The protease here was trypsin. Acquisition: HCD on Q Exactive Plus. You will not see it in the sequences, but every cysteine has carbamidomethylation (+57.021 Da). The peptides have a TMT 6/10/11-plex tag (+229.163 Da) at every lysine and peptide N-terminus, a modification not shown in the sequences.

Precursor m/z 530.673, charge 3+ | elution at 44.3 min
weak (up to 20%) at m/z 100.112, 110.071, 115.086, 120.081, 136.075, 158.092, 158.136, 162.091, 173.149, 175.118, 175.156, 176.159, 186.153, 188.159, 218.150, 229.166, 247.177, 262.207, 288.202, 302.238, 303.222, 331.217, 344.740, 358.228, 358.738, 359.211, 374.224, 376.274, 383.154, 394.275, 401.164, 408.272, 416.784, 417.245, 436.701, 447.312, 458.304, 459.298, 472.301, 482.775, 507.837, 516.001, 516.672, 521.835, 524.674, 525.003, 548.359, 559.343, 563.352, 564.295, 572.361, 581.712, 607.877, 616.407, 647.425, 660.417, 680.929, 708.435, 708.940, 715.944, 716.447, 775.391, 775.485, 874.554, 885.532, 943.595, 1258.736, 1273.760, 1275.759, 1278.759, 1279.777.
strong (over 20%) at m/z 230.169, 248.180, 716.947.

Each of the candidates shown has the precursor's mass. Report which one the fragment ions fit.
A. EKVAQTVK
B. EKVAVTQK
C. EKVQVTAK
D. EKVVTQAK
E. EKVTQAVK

The peptide is EKVQVTAK (C). Count of matched b and y ions: 8 for A, 8 for B, 15 for C, 10 for D and 8 for E.

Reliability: 0.90
Annotation:
mz,ion
376.274,y(1)
447.312,y(2)
548.359,y(3)
647.425,y(4)
775.485,y(5)
874.554,y(6)
616.407,y(7)²⁺
359.211,b(1)
358.738,b(2)²⁺
408.272,b(3)²⁺
943.595,b(4)
472.301,b(4)²⁺
521.835,b(5)²⁺
572.361,b(6)²⁺
607.877,b(7)²⁺
563.352,b(6)-H2O²⁺
331.217,a(1)
524.674,prec-H2O³⁺
525.003,prec-NH3³⁺
230.169,cleaved tag